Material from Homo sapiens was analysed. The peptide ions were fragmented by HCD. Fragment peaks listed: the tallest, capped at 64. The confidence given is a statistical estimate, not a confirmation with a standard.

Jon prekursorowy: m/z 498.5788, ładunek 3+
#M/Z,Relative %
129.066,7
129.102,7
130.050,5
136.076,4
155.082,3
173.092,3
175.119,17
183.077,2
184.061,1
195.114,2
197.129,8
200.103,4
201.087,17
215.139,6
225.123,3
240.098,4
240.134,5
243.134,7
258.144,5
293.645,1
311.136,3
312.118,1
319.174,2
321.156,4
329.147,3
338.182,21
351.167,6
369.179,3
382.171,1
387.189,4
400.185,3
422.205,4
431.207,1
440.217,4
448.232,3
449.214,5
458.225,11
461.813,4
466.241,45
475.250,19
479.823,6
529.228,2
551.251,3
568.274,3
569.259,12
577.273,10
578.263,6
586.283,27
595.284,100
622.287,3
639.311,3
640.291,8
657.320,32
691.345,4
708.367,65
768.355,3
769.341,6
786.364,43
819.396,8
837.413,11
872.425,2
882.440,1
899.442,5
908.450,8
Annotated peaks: 136.076 is imm. Y; 173.092 is int EA-CO; 175.119 is y1; 183.077 is int EA-H2O; 200.103 is int AQ; 201.087 is int EA; 215.139 is int EI-CO; 225.123 is int EI-H2O; 240.134 is b2-H2O; 243.134 is int EI; 258.144 is b2; 293.645 is b5++; 311.136 is int EAQ-H2O; 321.156 is y2-NH3; 329.147 is int EAQ; 338.182 is y2; 369.179 is b3-H2O; 387.189 is b3; 400.185 is int EAQA; 440.217 is b4-H2O; 448.232 is y3-H2O; 449.214 is y3-NH3; 458.225 is b4; 466.241 is y3; 568.274 is b5-H2O; 569.259 is b5-NH3; 577.273 is y4-H2O; 578.263 is y4-NH3; 586.283 is b5; 595.284 is y4; 639.311 is b6-H2O; 640.291 is b6-NH3; 657.320 is b6; 691.345 is y5-NH3; 708.367 is y5; 768.355 is b7-H2O; 769.341 is b7-NH3; 786.364 is b7; 819.396 is y6-H2O; 837.413 is y6; 899.442 is b8; 908.450 is y7
Proposed peptide: KEEAQAEIEQYR
Estimated probability: 99%
Calculated mass: 1492.7158 Da; Share of listed intensity explained: 85%; Backbone bonds with an ion: 10 of 11; Species: Homo sapiens; Stretches of unproven order: K1-E2